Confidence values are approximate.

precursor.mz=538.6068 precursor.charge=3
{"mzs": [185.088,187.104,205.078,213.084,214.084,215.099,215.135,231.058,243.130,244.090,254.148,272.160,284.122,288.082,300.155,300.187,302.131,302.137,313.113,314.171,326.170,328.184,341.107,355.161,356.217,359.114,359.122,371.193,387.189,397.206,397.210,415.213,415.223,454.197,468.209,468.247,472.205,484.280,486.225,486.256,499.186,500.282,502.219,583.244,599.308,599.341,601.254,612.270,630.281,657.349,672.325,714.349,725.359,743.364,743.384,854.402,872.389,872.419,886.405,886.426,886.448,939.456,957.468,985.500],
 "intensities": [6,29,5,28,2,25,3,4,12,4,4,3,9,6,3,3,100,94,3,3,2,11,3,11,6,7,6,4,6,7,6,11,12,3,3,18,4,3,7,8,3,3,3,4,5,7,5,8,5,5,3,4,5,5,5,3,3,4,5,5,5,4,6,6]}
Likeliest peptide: DVISAIDDGAIEIPDA (confidence 99%)
PTMs: none
Matched intensity: 43%
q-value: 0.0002
Measured neutral mass: 1612.799 Da
Stretches of unproven order: D1-V2, D7-G9, I11-I13, D15-A16
Matched peaks: 205.08 (y2) | 302.14 (y3) | 657.35 (y6) | 215.10 (b2) | 328.18 (b3) | 415.22 (b4) | 486.26 (b5) | 599.34 (b6) | 886.43 (b9) | 957.47 (b10) | 284.12 (y3-H2O) | 397.21 (b4-H2O) | 468.25 (b5-H2O) | 939.46 (b10-H2O) | 300.19 (a3) | 272.16 (int(ISA)) | 288.08 (int(DDG)) | 300.16 (int(AID)) | 314.17 (int(AIE)) | 326.17 (int(IPD)) | 356.22 (int(IEI)) | 359.12 (int(DDGA)) | 371.19 (int(GAIE)) | 387.19 (int(SAID))

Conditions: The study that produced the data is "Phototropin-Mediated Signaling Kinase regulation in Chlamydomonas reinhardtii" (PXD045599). Source species: Chlamydomonas reinhardtii. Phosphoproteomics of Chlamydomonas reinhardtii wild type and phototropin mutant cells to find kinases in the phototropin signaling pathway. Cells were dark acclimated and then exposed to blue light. Protease for the digest: trypsin. Acquired on TripleTOF 5600.